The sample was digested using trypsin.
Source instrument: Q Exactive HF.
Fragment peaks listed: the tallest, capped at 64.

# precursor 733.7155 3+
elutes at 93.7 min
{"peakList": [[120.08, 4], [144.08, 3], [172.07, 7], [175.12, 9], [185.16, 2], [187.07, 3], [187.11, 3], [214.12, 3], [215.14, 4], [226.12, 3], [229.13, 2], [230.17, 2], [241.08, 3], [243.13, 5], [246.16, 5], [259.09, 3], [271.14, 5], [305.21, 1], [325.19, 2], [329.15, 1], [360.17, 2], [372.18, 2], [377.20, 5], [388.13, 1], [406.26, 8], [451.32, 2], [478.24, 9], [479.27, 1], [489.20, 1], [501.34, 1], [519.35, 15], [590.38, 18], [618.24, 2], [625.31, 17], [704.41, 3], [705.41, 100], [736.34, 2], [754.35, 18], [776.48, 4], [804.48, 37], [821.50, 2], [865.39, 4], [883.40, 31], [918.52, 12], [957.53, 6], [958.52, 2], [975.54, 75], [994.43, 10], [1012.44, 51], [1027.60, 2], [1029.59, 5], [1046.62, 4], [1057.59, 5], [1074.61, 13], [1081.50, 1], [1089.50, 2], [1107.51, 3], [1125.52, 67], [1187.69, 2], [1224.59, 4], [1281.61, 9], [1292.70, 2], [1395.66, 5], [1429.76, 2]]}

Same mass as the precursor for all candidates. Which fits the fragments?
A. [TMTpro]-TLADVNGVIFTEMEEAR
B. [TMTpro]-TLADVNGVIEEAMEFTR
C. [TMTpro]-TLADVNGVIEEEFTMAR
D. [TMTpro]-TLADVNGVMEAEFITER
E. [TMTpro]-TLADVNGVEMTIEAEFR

Select C ([TMTpro]-TLADVNGVIEEEFTMAR).

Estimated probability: 99%
Labelled peaks:
175.12,y1
246.16,y2
377.20,y3
478.24,y4
625.31,y5
754.35,y6
883.40,y7
1012.44,y8
1125.52,y9
1224.59,y10
1281.61,y11
1395.66,y12
406.26,b1
519.35,b2
590.38,b3
705.41,b4
804.48,b5
918.52,b6
975.54,b7
1074.61,b8
1187.69,b9
229.13,y2-NH3
360.17,y3-NH3
736.34,y6-H2O
865.39,y7-H2O
994.43,y8-H2O
1107.51,y9-H2O
501.34,b2-H2O
957.53,b7-H2O
958.52,b7-NH3
1057.59,b8-NH3
776.48,a5
1046.62,a8
144.08,internal-NG-CO
172.07,internal-NG
187.07,internal-AD
214.12,internal-VN
215.14,internal-IE-CO
241.08,internal-EE-H2O
243.13,internal-IE
259.09,internal-EE
271.14,internal-VNG
329.15,internal-DVN
372.18,internal-IEE
388.13,internal-EEE
120.08,imm(F)
305.21,intact tag